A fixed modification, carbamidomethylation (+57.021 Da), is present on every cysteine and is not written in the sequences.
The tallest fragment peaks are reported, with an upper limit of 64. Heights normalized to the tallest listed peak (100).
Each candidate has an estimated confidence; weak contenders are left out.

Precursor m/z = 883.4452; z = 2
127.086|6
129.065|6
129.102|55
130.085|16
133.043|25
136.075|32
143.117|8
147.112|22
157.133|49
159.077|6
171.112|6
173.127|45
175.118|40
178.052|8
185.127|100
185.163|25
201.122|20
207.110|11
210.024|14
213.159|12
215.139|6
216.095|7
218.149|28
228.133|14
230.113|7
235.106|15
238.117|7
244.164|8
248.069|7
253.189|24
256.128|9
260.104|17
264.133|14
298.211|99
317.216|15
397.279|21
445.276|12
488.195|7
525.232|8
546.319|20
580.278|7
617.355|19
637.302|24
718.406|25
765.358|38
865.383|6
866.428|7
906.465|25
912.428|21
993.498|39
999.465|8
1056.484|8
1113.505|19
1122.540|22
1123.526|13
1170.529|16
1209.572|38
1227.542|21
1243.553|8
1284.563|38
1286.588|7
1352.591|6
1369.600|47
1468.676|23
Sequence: AIIVCSESGMTATQVAK
Match confidence: almost certain, 99%
Modified residues: only the fixed ones | Elemental formula: C73H128N20O26S2 | Cleavages seen: 14 of 16 | From protein: Pyruvate kinase (PK2, Q2TSW9) | Species: Phaeodactylum tricornutum | Neutral mass: 1764.876 Da
Fragment matches: 129.102 -> y1-H2O+, 130.085 -> y1-NH3+, 133.043 -> imm. C(cam), 143.117 -> int. VA-CO, 147.112 -> y1+, 157.133 -> a2+, 171.112 -> int. VA, 185.127 -> b2+, 185.163 -> int. IV-CO, 201.122 -> y2-NH3+, 213.159 -> int. IV, 218.149 -> y2+, 228.133 -> int. QV, 230.113 -> int. TQ, 248.069 -> int. CS, 260.104 -> int. VC, 298.211 -> b3+, 317.216 -> y3+, 397.279 -> b4+, 445.276 -> y4+, 546.319 -> y5+, 617.355 -> y6+, 718.406 -> y7+, 906.465 -> y9+, 993.498 -> y10+, 1122.540 -> y11+, 1209.572 -> y12+, 1369.600 -> y13+, 1468.676 -> y14+

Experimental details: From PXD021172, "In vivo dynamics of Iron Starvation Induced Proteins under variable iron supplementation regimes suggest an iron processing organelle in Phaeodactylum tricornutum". Biological source: Phaeodactylum tricornutum. The sample: material: cells. Digestion protease: trypsin. The instrument used was Q Exactive Plus.